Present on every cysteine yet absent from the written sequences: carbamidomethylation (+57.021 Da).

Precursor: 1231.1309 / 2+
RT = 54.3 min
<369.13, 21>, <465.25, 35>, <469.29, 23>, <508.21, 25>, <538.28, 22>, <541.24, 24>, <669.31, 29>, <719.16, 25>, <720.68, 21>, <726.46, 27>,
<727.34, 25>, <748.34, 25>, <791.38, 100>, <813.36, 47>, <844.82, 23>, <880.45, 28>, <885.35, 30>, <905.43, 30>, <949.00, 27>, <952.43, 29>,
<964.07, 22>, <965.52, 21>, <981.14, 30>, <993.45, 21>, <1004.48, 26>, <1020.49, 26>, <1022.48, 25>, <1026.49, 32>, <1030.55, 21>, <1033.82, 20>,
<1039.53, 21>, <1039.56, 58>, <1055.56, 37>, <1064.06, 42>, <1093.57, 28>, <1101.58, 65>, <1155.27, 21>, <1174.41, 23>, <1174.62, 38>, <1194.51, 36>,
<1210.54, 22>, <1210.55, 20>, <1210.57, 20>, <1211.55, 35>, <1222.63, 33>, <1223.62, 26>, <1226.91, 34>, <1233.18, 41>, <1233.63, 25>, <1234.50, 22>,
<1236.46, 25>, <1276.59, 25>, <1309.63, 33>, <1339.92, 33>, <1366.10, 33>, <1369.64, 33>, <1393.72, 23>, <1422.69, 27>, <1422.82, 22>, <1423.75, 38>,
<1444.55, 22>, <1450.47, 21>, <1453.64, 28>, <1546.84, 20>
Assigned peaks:
791.38  y6
905.43  y7 +N
1210.54  y10 +SMS
1309.63  y11 +V
1422.69  y12 +L
1101.58  y20²⁺
541.24  b6
669.31  b7 +Q
726.46  b8 +G
813.36  b9 +S
1039.56  b11 +IL
1022.48  b11-NH3
1233.63  b13-H2O
1234.50  b13-H2O M+1
Call: AGMPALQGSILLVSMSNPQYDIR [very likely]
Mods: none
Molecular formula: C107H177N29O33S2
Monoisotopic mass: 2460.2505 Da
Backbone bonds with an ion: 10 of 22
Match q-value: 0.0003
Observed mass: 2460.247 Da
Residues whose order the peaks leave open: A1-M3, P4-L6, S14-S16, P18-R23

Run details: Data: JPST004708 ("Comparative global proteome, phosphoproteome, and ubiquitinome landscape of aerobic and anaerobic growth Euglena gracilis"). Sample from Euglena gracilis. Experimental condition: strain: NIES-48; material: cells; treatment: anaerobic (sealed, dark, no shaking, 2 days); medium: nitrogen-free modified Cramer-Myers medium pH 3.5; extract: K-epsilon-GG ubiquitin remnant peptide enrichment; method: timsTOF HT, 60 min gradient, DDA. Peptides were generated by digestion with trypsin. Fragment masses are of low resolution, good to about 0.5 m/z.